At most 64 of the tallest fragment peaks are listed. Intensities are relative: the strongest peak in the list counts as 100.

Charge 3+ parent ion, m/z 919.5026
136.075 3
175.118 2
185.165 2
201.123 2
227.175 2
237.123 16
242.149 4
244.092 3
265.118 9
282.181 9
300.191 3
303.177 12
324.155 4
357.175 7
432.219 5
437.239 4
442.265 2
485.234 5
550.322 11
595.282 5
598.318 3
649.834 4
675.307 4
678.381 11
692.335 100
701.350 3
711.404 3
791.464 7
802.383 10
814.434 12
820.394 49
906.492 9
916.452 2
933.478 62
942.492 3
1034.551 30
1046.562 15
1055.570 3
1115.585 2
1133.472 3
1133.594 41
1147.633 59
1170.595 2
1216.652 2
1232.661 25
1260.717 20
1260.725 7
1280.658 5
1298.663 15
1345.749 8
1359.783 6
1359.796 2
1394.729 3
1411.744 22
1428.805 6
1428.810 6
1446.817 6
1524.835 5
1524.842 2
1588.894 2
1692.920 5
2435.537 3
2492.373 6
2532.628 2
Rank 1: TYPPELIQLDQLLVSILQPYEQR 99%
Modifications: none
Molecular formula: C127H202N30O38
Bond coverage: 18 of 22
Source protein: Histidine protein kinase SaeS (saeS, Q99VR8)
Protein positions: 191-213
Order not fixed by the main ion series: T1-Y2, P3-L6
Interpreted peaks: 136.08 imm. Y, 175.12 y1, 201.12 internal SI, 227.18 internal LI, 237.12 a2, 242.15 internal IQ, 244.09 internal DQ, 265.12 b2, 282.18 internal LVS-H2O, 300.19 internal LVS, 303.18 y2, 324.16 internal PPE, 357.18 internal QLD, 432.22 y3, 437.24 internal PPEL, 442.27 internal SILQ, 485.23 internal QLDQ, 550.32 internal PPELI, 595.28 y4, 675.31 y5-NH3, 678.38 internal PPELIQ, 692.34 y5, 701.35 b6, 802.38 y6-H2O, 814.43 b7, 820.39 y6, 916.45 y7-NH3, 933.48 y7, 942.49 b8, 1046.56 y8, 1055.57 b9, 1115.59 y9-H2O, 1133.59 y9, 1170.60 b10, 1232.66 y10, 1280.66 b11-H2O, 1298.66 b11, 1345.75 y11, 1394.73 b12-NH3, 1411.74 b12, 1524.84 b13, 1692.92 b15-H2O, 2492.37 y21

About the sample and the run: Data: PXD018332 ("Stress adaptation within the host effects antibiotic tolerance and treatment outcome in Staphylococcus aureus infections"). Sample origin: Staphylococcus aureus. The study asks how host-mediated stress (acidic pH, neutrophils, murine abscesses) and antibiotic treatment promote antibiotic-tolerant persisters in Staphylococcus aureus. Proteomics of insoluble protein fractions was used to link protein aggregation with dormancy and regrowth. Protease for the digest: trypsin. Mass spectrometer used: Q Exactive.